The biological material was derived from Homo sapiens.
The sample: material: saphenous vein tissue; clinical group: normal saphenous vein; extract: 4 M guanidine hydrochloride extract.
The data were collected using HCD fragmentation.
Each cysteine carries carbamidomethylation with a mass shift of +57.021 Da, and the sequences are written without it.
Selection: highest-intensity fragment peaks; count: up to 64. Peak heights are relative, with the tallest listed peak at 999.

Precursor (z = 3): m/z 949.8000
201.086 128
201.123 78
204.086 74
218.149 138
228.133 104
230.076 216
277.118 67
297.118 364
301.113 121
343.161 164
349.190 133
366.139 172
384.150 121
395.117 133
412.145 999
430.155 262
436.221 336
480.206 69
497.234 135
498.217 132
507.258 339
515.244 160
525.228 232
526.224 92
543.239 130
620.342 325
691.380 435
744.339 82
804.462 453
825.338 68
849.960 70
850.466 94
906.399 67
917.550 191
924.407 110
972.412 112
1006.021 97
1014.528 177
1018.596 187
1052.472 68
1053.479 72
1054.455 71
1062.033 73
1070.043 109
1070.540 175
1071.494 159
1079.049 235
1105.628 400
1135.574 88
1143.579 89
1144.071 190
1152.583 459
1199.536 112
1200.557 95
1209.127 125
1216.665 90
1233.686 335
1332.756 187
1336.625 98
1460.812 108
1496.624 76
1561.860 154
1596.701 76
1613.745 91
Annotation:
m/z 218.149: y2 +AK
m/z 349.190: y3 +M
m/z 436.221: y4 +S
m/z 507.258: y5 +A
m/z 620.342: y6 +L
m/z 691.380: y7 +A
m/z 804.462: y8 +L
m/z 917.550: y9 +L
m/z 1018.596: y10 +T
m/z 1105.628: y11 +S
m/z 1233.686: y12 +Q
m/z 1332.756: y13 +V
m/z 1460.812: y14 +Q
m/z 1561.860: y15 +T
m/z 849.960: y16 2+ +H
m/z 1014.528: y19 2+ +NTN
m/z 1079.049: y20 2+ +E
m/z 1152.583: y21 2+ +F
m/z 1209.127: y22 2+ +L
m/z 201.086: b2 +EA
m/z 430.155: b4 +ND
m/z 543.239: b5 +L
m/z 201.123: y2-NH3
m/z 1216.665: y12-NH3
m/z 1006.021: y19-NH3 2+
m/z 1070.043: y20-H2O 2+
m/z 1070.540: y20-NH3 2+
m/z 1143.579: y21-H2O 2+
m/z 1144.071: y21-NH3 2+
m/z 297.118: b3-H2O
m/z 412.145: b4-H2O
m/z 525.228: b5-H2O
m/z 1496.624: b13-H2O
m/z 1596.701: b14-NH3
m/z 906.399: b16-NH3 2+
m/z 515.244: a5
m/z 228.133: internal-QV
m/z 230.076: internal-ND
m/z 277.118: internal-FE
m/z 301.113: internal-AND
m/z 343.161: internal-NDL
m/z 850.466: y16 2+ isotope
Plausible peptides:
* EANDLFENTNHTQVQSTLLALASMAK picked at isotope +1 - 0.90
PTMs: none | Formula: C121H196N34O43S | Explained intensity: 80% | Species: Homo sapiens | Neutral mass: 2846.378 Da (M+1 peak) | Order taken from the database: E1-A2, N3-D4, N8-N10, A25-K26